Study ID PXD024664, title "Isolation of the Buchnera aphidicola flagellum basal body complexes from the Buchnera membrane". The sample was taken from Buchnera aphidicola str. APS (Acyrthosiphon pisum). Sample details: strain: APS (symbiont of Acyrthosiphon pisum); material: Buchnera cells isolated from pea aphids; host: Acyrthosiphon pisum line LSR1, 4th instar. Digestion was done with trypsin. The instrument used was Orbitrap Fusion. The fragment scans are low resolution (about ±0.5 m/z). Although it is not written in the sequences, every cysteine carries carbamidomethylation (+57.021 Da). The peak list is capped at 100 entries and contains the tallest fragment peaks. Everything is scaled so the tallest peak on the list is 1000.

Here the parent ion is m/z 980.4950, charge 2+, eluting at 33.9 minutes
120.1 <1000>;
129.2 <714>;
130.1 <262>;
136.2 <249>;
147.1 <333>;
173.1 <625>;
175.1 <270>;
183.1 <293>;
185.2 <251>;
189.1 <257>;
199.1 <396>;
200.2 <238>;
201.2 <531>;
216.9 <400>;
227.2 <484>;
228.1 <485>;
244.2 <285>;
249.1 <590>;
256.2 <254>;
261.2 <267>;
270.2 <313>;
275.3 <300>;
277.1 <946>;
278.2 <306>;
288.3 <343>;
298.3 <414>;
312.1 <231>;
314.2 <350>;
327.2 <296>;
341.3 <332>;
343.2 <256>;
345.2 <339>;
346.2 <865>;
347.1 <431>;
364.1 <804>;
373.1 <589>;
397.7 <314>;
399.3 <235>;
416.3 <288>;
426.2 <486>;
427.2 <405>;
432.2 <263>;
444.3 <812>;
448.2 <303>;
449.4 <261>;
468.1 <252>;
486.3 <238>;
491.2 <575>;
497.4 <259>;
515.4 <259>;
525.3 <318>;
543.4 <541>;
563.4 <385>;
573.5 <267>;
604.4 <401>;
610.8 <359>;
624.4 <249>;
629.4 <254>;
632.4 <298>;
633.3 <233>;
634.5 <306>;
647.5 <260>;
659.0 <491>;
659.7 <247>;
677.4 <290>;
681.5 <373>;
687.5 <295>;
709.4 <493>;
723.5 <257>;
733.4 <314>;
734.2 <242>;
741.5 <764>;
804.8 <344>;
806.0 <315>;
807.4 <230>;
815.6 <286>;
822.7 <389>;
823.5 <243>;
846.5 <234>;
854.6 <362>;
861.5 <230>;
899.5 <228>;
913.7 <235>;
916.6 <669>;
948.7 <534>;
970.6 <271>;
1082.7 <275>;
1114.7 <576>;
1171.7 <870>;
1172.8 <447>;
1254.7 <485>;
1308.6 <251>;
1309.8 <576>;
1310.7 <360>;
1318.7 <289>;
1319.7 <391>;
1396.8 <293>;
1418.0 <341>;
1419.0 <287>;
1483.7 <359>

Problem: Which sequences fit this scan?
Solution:
- DTVGAVVM(ox)GPYIHISEGAK	99%

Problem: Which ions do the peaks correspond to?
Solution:
- y1-H2O, 129.2
- immonium Y, 136.2
- y1, 147.1
- a2, 189.1
- b2-H2O, 199.1
- y3, 275.3
- a3, 288.3
- b3-H2O, 298.3
- a5, 416.3
- b5, 444.3
- y5, 491.2
- a6, 515.4
- b6-H2O, 525.3
- b6, 543.4
- y6, 604.4
- b7-H2O, 624.4
- y13^2, 709.4
- y7-H2O, 723.5
- y7, 741.5
- b9, 846.5
- y8, 854.6
- y10, 1114.7
- y11, 1171.7
- y11 M+1, 1172.8
- y12, 1318.7
- y13, 1418.0
- y13 M+1, 1419.0

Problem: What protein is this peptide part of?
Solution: ATP synthase subunit alpha (atpA, P57122), residues 69 to 87.